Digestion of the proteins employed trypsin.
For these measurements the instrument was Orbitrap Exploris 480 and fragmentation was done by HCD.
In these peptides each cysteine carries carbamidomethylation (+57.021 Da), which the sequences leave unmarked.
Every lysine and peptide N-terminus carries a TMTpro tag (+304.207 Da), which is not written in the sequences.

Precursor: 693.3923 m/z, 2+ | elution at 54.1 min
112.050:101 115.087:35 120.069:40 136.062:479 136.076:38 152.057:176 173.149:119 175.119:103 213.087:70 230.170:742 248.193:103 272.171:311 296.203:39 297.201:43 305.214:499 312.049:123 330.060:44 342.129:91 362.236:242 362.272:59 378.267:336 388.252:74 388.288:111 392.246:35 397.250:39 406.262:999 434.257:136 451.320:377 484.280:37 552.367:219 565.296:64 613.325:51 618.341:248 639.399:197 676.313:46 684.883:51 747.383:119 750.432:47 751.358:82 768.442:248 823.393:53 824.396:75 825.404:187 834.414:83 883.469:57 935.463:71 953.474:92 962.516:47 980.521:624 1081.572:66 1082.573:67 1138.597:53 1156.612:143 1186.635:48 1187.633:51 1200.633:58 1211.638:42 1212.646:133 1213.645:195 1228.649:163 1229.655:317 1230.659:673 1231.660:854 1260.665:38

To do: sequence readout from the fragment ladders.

A neutral mass of 1384.770 Da follows from the precursor at m/z 693.3923 with charge 2+.

y ladder, read from the C-terminal end, beginning with water plus a proton (19.018):
y1 451.320: +432.302 = K(+304.21)
y2 552.367: +101.047 = T
y3 639.399: +87.032 = S
y4 768.442: +129.043 = E
y5 883.469: +115.027 = D
y6 980.521: +97.052 = P
Last y ion to MH+: 405.26 = T with the terminal +304.21

Reading from the N-terminal end, the b series starts at a proton (1.007):
b1 406.262: +405.255 = T with the terminal +304.21
b3 618.341: +212.079 = a gap (could be D + P, in either order)
b4 747.383: +129.042 = E
b5 834.414: +87.031 = S
b6 935.463: +101.049 = T
Subtract the last b ion from the whole peptide (MH+, less water): 432.30 = K(+304.21)

This spectrum was matched to TPDESTK, which has a computed mass of 1384.770 Da.

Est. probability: 99%
Identified fragments: 406.26 -> b1; 980.52 -> y6; 305.21 -> tag ion; 451.32 -> y1; 378.27 -> a1; 618.34 -> b3; 768.44 -> y4; 552.37 -> y2; 639.40 -> y3; 747.38 -> b4; 342.13 -> int(PDE); 834.41 -> b5; 935.46 -> b6; 883.47 -> y5; 684.88 -> parent-NH3²⁺; 750.43 -> y4-H2O; 962.52 -> y6-H2O